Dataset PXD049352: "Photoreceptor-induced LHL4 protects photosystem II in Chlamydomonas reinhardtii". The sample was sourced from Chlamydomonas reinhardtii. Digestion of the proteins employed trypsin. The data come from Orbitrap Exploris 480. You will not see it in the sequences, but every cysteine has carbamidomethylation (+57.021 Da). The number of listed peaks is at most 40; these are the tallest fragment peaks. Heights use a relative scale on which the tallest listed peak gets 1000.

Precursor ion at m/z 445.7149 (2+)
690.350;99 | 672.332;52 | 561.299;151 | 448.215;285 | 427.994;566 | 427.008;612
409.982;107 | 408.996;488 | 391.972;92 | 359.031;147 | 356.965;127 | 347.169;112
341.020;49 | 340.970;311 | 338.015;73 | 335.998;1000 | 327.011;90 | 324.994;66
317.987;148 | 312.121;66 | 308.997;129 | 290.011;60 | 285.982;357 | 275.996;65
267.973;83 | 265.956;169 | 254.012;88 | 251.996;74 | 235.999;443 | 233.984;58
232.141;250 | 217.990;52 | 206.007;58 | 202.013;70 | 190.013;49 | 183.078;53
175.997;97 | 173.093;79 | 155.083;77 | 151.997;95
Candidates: {"EAELTN[Deamidated]GR": "99%"}
PTMs: deamidation on N6; Chemical formula: C35H59N11O16; Monoisotopic mass: 889.4141 Da; Precursor mass error: +1.3 ppm; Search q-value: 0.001; From protein: Chlorophyll a-b binding protein, chloroplastic (CHLRE_12g508750v5, A8IKC8); Location: 68-75; Taxon: Chlamydomonas reinhardtii; Stretches of unproven order: E1-A2, G7-R8
Annotated peaks:
y2 232.14
y3 347.17
y4 448.22
y5 561.30
y6 690.35
y6-H2O 672.33
b2-H2O 183.08
b3-H2O 312.12
a2 173.09